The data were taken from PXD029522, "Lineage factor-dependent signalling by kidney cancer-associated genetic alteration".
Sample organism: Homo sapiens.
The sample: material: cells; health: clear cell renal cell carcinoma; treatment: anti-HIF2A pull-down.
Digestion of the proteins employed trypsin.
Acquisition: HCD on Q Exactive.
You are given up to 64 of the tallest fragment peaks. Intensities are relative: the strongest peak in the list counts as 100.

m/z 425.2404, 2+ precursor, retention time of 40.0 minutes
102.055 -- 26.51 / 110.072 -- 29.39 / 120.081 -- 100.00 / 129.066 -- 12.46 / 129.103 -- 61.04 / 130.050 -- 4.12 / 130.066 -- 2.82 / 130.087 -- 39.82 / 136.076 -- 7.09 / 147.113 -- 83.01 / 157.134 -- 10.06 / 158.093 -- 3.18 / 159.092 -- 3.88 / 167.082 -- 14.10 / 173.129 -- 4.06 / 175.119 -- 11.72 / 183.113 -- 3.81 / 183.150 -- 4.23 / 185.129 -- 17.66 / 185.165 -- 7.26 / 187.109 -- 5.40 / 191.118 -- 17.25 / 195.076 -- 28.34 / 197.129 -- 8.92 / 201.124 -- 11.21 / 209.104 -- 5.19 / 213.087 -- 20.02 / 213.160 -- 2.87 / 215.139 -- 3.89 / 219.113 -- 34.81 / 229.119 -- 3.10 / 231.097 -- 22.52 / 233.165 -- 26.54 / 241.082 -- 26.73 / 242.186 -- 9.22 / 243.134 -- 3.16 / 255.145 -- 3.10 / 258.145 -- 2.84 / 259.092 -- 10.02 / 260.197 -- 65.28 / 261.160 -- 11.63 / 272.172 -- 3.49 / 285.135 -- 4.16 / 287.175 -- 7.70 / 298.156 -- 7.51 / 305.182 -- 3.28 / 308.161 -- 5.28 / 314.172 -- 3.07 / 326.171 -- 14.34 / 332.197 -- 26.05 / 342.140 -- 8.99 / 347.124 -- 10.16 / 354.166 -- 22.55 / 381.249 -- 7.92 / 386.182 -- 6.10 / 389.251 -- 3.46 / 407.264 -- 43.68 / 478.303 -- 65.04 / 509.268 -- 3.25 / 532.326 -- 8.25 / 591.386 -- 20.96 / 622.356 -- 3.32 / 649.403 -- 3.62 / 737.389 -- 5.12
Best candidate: EEIAFLK
Estimated confidence: almost certain, 99%
Alternative assignments: none found
Molecular formula: C40H64N8O12 | Theoretical neutral mass: 848.4644 Da | Precursor error: +2.2 ppm | Matched intensity: 71% | Bond coverage: 5 of 6 | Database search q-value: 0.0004 | Precursor neutral mass: 848.466 Da | Order not shown by the fragments: none
Interpreted peaks: a1+ (102.055) | F immonium (120.081) | y1-H2O+ (129.103) | y1-NH3+ (130.087) | y1+ (147.113) | int(IA-CO) (157.134) | int(IA) (185.129) | int(AF-CO) (191.118) | int(EI-CO) (215.139) | int(AF) (219.113) | a2+ (231.097) | int(FL-CO) (233.165) | b2-H2O+ (241.082) | y2-H2O+ (242.186) | int(EI) (243.134) | b2+ (259.092) | y2+ (260.197) | int(FL) (261.160) | int(EIA) (314.172) | int(IAF) (332.197) | b3-H2O+ (354.166) | y3+ (407.264) | y4+ (478.303) | y5+ (591.386)